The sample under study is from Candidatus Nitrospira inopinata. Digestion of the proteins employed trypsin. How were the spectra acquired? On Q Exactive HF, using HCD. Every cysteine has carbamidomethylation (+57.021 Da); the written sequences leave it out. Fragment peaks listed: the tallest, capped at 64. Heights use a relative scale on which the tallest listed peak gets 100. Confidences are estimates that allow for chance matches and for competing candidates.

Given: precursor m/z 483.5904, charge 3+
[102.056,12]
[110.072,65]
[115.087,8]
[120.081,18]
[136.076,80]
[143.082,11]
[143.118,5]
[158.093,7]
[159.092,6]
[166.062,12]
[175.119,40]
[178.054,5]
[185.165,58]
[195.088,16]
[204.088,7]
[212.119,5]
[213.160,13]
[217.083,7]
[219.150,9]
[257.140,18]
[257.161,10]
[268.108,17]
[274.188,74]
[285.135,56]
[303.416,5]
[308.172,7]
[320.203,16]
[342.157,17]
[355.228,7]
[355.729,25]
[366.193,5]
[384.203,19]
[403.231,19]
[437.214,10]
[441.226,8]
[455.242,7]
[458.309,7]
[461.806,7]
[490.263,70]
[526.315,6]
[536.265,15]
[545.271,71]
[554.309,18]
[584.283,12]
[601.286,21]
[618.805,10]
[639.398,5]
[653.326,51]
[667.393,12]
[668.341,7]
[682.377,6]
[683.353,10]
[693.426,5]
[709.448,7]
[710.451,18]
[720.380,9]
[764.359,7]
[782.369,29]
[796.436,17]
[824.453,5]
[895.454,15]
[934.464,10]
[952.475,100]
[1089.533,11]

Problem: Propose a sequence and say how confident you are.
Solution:
1. IVFHGLEYSEVR, 0.99

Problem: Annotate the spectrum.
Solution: y1 +R = 175.12, y2 +V = 274.19, y3 +E = 403.23, y4 +S = 490.26, y5 +Y = 653.33, y6 +E = 782.37, y7 +L = 895.45, y8 +G = 952.48, y9 +H = 1089.53, y9²⁺ = 545.27, y10²⁺ +F = 618.81, y11²⁺ +V = 668.34, b2 +IV = 213.16, b5 +FHG = 554.31, b6 +L = 667.39, b7 +E = 796.44, y1-NH3 = 158.09, y2-NH3 = 257.16, y6-H2O = 764.36, y8-H2O = 934.46, y9-H2O²⁺ = 536.27, a2 = 185.17, a5 = 526.32, a6 = 639.40, int(HG) = 195.09, int(SE) = 217.08, int(FH-CO) = 257.14, int(FH) = 285.14, int(HGL) = 308.17, int(FHG) = 342.16, int(VFH) = 384.20, int(HGLE) = 437.21, int(VFHG) = 441.23, int(FHGL) = 455.24, immonium E = 102.06, immonium H = 110.07, immonium F = 120.08, immonium Y = 136.08

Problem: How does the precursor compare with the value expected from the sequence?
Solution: theoretical_mz=483.5893; error=+2.3 ppm.

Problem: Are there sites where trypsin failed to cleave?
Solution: Count: 0.